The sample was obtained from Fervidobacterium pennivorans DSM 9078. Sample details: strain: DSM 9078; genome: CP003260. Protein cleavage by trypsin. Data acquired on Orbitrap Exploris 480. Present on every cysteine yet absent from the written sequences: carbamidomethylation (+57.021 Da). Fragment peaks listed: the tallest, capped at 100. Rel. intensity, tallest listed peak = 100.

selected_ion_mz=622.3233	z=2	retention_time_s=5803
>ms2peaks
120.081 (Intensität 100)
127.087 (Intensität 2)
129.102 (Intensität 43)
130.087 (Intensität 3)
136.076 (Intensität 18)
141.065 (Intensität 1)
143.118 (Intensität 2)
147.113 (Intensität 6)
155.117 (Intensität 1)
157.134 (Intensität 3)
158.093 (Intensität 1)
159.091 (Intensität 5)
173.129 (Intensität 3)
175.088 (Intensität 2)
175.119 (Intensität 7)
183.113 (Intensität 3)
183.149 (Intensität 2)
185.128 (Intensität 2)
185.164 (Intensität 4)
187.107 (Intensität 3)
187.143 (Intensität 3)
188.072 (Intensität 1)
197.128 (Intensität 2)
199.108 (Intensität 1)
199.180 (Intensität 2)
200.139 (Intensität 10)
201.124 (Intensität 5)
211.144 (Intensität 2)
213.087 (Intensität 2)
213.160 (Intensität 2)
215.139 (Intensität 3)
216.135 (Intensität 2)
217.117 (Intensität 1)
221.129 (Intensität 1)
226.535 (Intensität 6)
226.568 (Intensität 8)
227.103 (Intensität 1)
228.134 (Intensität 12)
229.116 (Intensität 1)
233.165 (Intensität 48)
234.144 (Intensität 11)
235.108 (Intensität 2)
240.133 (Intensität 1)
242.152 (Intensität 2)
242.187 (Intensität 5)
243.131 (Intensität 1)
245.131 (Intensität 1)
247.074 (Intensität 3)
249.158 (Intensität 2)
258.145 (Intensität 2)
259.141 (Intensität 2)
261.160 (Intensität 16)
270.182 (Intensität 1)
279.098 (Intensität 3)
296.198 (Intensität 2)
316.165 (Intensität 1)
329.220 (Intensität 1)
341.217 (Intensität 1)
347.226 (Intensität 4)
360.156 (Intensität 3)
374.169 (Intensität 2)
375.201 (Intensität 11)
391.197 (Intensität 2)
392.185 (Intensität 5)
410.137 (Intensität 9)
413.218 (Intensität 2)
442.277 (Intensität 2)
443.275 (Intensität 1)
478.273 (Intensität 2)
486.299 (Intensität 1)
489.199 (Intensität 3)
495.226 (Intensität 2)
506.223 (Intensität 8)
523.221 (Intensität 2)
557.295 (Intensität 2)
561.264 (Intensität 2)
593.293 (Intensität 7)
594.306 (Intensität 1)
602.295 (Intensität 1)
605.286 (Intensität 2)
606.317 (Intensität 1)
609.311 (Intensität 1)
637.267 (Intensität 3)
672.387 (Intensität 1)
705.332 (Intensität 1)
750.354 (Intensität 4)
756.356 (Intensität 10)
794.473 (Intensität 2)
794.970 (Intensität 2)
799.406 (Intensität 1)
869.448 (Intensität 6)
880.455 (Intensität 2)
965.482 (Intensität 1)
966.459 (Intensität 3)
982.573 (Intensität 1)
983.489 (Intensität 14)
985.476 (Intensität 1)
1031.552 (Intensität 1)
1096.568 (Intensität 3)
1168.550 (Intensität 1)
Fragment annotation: imm. F 120.081, imm. Y 136.076, int LN-CO 200.139, y2-H2O 216.135, y2-NH3 217.117, int LN 228.134, a2 233.165, y2 234.144, int LK 242.187, int ML 245.131, int DM 247.074, b2 261.160, int YD 279.098, y3-H2O 329.220, int LNL 341.217, y3 347.226, int DML 360.156, b3 375.201, int NLY 391.197, int YDM 410.137, y4 478.273, int NLYD 506.223, int LYDM 523.221, y5 593.293, y6 756.356, y7 869.448, y8-H2O 965.482, y8-NH3 966.459, y8 983.489, y9 1096.568
Candidate sequences:
- FLNLYDMLKS (prob. 0.99)
Formula: C58H90N12O16S; Theoretical neutral mass: 1242.6318 Da; Precursor mass error: +0.2 ppm; Matched intensity: 61%; Cleavages seen: 8 of 9; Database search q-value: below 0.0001; Protein: Glycoside hydrolase (Ferpe_1204, H9UCP9); Position in protein: 489-498; Taxon: Fervidobacterium pennivorans; Measured neutral mass: 1242.632 Da